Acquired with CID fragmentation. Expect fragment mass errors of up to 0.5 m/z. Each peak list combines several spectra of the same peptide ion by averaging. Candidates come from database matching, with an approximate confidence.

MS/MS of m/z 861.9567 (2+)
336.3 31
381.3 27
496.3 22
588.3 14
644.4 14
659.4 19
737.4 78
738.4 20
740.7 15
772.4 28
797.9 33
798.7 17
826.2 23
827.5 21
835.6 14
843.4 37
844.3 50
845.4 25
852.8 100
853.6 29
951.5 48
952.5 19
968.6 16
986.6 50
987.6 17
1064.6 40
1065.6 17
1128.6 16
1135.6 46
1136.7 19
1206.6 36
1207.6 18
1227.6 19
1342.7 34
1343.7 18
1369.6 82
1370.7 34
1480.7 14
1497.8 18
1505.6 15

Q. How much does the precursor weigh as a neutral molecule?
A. Mass (neutral) 1721.899 Da, computed as (m/z − 1.00728) × 2.

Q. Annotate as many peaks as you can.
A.
852.8,parent-H2O++
1369.6,y13
737.4,y7
986.6,b9
951.5,y9
1135.6,y11
1064.6,y10
1206.6,y12
1342.7,b13
1370.7,y13 M+1
797.9,y15++
336.3,b3-H2O
772.4,b7
381.3,y3
496.3,y4
738.4,y7 M+1
952.5,y9 M+1
1136.7,y11 M+1
659.4,b6
1227.6,b12
1343.7,b13 M+1
1497.8,y14
1207.6,y12 M+1
987.6,b9 M+1
1065.6,y10 M+1
1128.6,b11
968.6,b9-H2O
588.3,b5
1480.7,y14-NH3

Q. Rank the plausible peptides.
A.
#1 KPQYAALVDAAVDYAK, probability 99%

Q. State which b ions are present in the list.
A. b5, b6, b7, b9, b11, b12 and b13.

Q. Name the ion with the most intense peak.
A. The ion parent-H2O++ gives the peak at m/z 852.8; it corresponds to the whole peptide after loss of water.